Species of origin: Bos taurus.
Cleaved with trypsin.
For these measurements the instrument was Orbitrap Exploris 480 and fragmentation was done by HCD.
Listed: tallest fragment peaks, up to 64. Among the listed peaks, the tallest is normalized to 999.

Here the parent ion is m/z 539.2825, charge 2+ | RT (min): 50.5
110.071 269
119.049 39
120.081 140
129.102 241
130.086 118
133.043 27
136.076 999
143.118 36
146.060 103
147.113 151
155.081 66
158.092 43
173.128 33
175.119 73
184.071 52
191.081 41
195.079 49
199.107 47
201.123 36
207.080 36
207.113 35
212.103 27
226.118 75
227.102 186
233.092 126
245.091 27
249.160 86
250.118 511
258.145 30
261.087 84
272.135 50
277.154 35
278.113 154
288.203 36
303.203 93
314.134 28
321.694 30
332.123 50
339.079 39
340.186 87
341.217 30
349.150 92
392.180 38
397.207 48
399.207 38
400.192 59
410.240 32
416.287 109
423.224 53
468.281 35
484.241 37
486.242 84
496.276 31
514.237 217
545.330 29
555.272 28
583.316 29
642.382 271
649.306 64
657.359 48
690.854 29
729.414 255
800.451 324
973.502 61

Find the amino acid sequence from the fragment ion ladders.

The neutral mass is 1076.550 Da for the 2+ precursor at m/z 539.2825.

Reading from the C-terminal end, the y series starts at water plus a proton (19.018):
y1 147.113: +128.095 = K
y 303.203: +156.090 = possibly R, or G + V
y 416.287: +113.084 = L/I
y 545.330: +129.043 = E
y 642.382: +97.052 = P
y 729.414: +87.032 = S
y 800.451: +71.037 = A
End of the y ladder to MH+: 277.11 = possibly N + Y

From the N-terminus, the b series, with one proton (1.007) as its origin:
b2 278.113: +277.106 = possibly N + Y
b3 349.150: +71.037 = A

Partial sequence: [gap 277.106]ASPEL[gap 156.090]K. Mass does not tell L from I, so L stands for either.

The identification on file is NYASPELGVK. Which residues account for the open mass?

Gap 277.106 -> NY (277.106)
Gap 156.090 -> GV (156.090)
Its calculated mass is 1076.550 Da, and the precursor gives 1076.550.

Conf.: 0.99
Fragment matches: Imm-Y at 136.08, a2 at 250.12, y8 at 800.45, y6 at 642.38, y7 at 729.41, y1-H2O at 129.10, PE internal at 227.10, b2 at 278.11, y1 at 147.11, y1-NH3 at 130.09, y4 at 416.29, y3 at 303.20, b3 at 349.15, PEL internal at 340.19, b2-NH3 at 261.09, b3-NH3 at 332.12, PELG internal at 397.21, PE-CO internal at 199.11, PELGV internal at 496.28, y6++ at 321.69, y5 at 545.33, SPE internal at 314.13